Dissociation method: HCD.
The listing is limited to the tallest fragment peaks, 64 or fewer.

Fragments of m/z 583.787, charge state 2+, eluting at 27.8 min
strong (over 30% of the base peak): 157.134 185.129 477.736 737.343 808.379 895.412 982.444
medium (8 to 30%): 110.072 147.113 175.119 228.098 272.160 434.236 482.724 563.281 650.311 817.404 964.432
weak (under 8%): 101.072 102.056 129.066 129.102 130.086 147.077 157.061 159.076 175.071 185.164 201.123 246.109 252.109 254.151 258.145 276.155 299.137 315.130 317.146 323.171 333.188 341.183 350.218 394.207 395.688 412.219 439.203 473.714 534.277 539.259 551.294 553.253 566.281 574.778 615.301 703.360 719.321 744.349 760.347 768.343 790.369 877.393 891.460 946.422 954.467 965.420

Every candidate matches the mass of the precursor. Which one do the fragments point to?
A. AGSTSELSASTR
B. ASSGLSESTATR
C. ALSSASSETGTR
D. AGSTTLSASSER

Candidate C: ALSSASSETGTR.

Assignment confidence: 0.99
Assigned peaks: 982.444 (y10); 157.134 (a2); 737.343 (y7); 185.129 (b2); 808.379 (y8); 895.412 (y9); 650.311 (y6); 434.236 (y4); 228.098 (int. SSA-H2O); 563.281 (y5); 964.432 (y10-H2O); 272.160 (b3); 175.119 (y1); 482.724 (y10-H2O 2+); 175.071 (int. SS); 439.203 (y9-H2O 2+); 341.183 (b4-H2O); 254.151 (b3-H2O); 157.061 (int. SS-H2O); 147.077 (int. SS-CO); 333.188 (y3); 574.778 (parent-H2O 2+); 412.219 (b5-H2O); 159.076 (int. SA); 539.259 (y11-H2O 2+); 246.109 (int. SSA); 317.146 (y6-NH3 2+); 201.123 (int. LS); 877.393 (y9-H2O); 965.420 (y10-NH3); 790.369 (y8-H2O); 102.056 (imm E); 395.688 (y8-H2O 2+)